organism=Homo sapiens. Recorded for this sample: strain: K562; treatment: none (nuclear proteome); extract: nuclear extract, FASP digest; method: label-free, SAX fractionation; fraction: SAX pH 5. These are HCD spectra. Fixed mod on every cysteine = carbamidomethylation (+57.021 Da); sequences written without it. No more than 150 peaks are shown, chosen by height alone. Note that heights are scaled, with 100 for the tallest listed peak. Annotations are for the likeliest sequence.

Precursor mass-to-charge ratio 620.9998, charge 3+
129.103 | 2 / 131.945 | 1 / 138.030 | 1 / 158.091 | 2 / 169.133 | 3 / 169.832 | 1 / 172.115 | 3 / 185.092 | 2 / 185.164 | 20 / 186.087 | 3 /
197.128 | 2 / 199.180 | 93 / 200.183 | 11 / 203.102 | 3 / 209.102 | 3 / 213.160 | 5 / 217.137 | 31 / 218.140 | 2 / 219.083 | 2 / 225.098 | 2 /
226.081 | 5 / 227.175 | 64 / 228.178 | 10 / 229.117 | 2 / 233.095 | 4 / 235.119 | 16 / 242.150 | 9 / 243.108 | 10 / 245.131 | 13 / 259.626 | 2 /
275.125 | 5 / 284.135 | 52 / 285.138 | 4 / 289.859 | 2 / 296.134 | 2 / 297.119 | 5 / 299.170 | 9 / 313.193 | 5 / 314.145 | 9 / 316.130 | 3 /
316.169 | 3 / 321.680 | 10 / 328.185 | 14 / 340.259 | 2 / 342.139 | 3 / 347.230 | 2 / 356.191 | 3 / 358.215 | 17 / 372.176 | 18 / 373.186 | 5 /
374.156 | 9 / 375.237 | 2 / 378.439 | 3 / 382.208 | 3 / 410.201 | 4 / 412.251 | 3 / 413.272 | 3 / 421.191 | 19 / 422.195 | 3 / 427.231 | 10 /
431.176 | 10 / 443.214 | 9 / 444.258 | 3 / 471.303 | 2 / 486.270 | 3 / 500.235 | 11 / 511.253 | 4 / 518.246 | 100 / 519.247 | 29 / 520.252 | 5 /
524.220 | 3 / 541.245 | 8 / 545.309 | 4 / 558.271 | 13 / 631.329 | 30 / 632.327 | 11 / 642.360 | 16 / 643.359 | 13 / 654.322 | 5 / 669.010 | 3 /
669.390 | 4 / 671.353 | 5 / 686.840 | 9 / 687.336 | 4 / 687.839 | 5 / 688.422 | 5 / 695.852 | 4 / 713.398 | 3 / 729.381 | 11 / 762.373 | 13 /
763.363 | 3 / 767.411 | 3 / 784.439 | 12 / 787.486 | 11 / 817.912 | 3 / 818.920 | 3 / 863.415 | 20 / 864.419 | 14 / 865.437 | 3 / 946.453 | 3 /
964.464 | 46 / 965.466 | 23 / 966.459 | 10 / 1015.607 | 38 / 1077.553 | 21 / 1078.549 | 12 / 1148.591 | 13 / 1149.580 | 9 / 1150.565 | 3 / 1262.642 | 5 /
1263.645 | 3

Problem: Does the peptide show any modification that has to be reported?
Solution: No.

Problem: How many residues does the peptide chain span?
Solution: 17 residues in total.

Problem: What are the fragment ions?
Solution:
284.135 → y3 +HAG
421.191 → y4 +H
518.246 → y5 +P
259.626 → y5^2
631.329 → y6 +L
316.169 → y6^2
762.373 → y7 +M
863.415 → y8 +T
964.464 → y9 +T
1077.553 → y10 +L
1148.591 → y11 +A
1262.642 → y12 +N
695.852 → y13^2 +Q
817.912 → y15^2 +ML
227.175 → b2 +LL
358.215 → b3 +M
471.303 → b4 +L
713.398 → b6 +QN
784.439 → b7 +A
946.453 → y9-H2O
686.840 → y13-H2O^2
865.437 → y16-H2O^2
767.411 → b7-NH3
199.180 → a2
158.091 → internal NA-CO
185.092 → internal TT-H2O
186.087 → internal NA
203.102 → internal TT
209.102 → internal HA
217.137 → internal LM-CO
233.095 → internal TM
235.119 → internal PH
242.150 → internal LQ
243.108 → internal QN
245.131 → internal LM
275.125 → internal HH
299.170 → internal NAL
314.145 → internal QNA
356.191 → internal LQN
372.176 → internal PHH
427.231 → internal LQNA
443.214 → internal PHHA
200.183 → a2 M+1
218.140 → internal LM-CO M+1
228.178 → b2 M+1
285.138 → y3 M+1
422.195 → y4 M+1
519.247 → y5 M+1
520.252 → y5 M+2
632.327 → y6 M+1
687.336 → y13-H2O^2 M+1
687.839 → y13-H2O^2 M+2
864.419 → y8 M+1
965.466 → y9 M+1
1078.549 → y10 M+1
1263.645 → y12 M+1

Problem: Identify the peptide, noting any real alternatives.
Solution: LLMLQNALTTMLPHHAG, almost certain

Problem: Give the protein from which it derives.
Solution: Cleavage and polyadenylation specificity factor subunit 1 (CPSF1, Q10570), residues 1359 to 1375.

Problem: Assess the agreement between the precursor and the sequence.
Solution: Calculation gives m/z 620.9989, hence an error of +1.4 ppm.

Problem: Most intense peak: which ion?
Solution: The peak at m/z 518.246 is the ion y5, which here means the last 5 residues (PHHAG), charge 1+.

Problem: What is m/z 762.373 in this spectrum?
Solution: The ion y7 gives the peak at m/z 762.373; it corresponds to the last 7 residues (MLPHHAG), charge 1+.